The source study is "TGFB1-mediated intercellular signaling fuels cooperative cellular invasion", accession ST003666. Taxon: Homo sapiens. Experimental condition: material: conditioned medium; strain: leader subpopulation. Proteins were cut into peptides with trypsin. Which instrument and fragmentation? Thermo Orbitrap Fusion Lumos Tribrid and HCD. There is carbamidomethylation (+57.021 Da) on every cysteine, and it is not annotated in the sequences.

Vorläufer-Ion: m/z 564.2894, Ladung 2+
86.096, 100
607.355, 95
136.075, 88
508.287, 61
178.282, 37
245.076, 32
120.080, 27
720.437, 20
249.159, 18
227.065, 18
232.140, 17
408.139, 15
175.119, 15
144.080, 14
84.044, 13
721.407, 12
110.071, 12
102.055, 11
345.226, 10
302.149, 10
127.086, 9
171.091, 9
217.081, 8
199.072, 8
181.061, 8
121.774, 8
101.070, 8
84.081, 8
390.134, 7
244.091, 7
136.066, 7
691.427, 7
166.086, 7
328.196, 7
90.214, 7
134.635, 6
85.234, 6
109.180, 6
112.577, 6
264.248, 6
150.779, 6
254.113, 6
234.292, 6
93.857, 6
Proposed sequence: EDYIVYLGR (prob. 0.99)
Mods: none
Calculated mass: 1126.5659 Da
Precursor error: -1.4 ppm
Cleavages seen: 7 of 8
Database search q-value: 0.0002
Organism: Homo sapiens
Measured neutral mass: 1126.564 Da
Identified fragments:
86.096, 100 immonium L/I
607.355, 95 y5
136.075, 88 immonium Y
508.287, 61 y4
178.282, 37 unknown
245.076, 32 b2
120.080, 27 unknown
720.437, 20 y6
249.159, 18 unknown
227.065, 18 b2-H2O
232.140, 17 y2
408.139, 15 b3
175.119, 15 y1
144.080, 14 unknown
84.044, 13 immonium E-H2O
721.407, 12 unknown
110.071, 12 unknown
102.055, 11 a1
345.226, 10 y3
302.149, 10 unknown
127.086, 9 unknown
171.091, 9 unknown
217.081, 8 a2
199.072, 8 unknown
181.061, 8 unknown
121.774, 8 unknown
101.070, 8 unknown
84.081, 8 unknown
390.134, 7 unknown
244.091, 7 unknown
136.066, 7 unknown
691.427, 7 unknown
166.086, 7 unknown
328.196, 7 y3-NH3
90.214, 7 unknown
134.635, 6 unknown
85.234, 6 unknown
109.180, 6 unknown
112.577, 6 unknown
264.248, 6 unknown
150.779, 6 unknown
254.113, 6 unknown
234.292, 6 unknown
93.857, 6 unknown